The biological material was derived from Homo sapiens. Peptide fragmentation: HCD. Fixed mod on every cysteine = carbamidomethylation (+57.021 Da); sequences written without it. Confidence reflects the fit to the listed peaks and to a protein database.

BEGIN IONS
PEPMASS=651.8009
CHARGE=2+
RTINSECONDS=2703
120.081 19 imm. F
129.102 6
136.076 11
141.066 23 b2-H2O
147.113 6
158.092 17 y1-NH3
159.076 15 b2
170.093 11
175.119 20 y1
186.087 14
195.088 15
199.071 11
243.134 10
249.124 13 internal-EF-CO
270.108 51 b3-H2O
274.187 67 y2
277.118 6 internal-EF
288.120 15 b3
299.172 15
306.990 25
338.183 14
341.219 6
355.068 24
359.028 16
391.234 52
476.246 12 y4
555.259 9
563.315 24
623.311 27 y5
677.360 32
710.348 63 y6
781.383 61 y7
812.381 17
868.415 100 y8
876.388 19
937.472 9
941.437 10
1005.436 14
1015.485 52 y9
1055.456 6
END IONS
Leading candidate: ASEFSASFSDVR - 0.99
Modifications: none
Theoretical neutral mass: 1301.5888 Da
Backbone bonds with an ion: 9 of 11
Protein: Lariat debranching enzyme (DBR1, Q9UK59)
Protein positions: 458-469
Protein's organism: Homo sapiens
Measured neutral mass: 1301.587 Da
Residues whose order the peaks leave open: A1-S2, S9-D10